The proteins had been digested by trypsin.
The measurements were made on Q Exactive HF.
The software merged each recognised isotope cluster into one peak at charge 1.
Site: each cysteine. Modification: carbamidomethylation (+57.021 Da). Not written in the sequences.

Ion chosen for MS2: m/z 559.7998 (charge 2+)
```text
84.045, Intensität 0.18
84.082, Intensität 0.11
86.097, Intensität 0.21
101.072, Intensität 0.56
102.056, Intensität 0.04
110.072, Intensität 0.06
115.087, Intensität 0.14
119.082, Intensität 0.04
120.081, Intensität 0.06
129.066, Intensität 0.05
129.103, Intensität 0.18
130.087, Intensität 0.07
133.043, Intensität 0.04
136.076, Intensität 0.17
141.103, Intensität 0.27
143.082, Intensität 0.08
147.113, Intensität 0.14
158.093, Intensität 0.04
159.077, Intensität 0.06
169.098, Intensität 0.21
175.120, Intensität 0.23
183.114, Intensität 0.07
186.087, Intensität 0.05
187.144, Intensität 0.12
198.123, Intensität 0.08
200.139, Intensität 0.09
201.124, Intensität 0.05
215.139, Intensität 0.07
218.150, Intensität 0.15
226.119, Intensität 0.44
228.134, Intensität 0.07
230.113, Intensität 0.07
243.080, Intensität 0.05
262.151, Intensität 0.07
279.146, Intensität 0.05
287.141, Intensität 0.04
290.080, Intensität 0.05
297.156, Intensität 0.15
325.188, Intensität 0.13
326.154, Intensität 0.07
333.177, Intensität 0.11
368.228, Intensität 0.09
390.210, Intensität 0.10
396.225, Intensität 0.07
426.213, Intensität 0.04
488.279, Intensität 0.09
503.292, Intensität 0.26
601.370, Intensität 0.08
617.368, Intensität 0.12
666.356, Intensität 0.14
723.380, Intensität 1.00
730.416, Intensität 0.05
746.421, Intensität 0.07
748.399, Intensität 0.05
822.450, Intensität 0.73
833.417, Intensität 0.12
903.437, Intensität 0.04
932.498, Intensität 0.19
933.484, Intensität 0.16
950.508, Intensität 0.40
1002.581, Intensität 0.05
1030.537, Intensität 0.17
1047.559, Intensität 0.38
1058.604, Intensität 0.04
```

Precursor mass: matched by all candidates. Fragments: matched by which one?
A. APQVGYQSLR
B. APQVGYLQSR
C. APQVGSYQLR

Answer: B

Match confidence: high
Peak assignments: 175.120 is y1; 262.151 is y2; 390.210 is y3; 503.292 is y4; 666.356 is y5; 723.380 is y6; 822.450 is y7; 950.508 is y8; 1047.559 is y9; 169.098 is b2; 297.156 is b3; 396.225 is b4; 158.093 is y1-NH3; 932.498 is y8-H2O; 933.484 is y8-NH3; 1030.537 is y9-NH3; 279.146 is b3-H2O; 141.103 is a2; 368.228 is a4; 198.123 is PQ-CO internal; 200.139 is QV-CO internal; 226.119 is PQ internal; 228.134 is QV internal; 325.188 is PQV internal; 84.045 is imm. Q-NH3; 86.097 is imm. L/I; 101.072 is imm. Q; 136.076 is imm. Y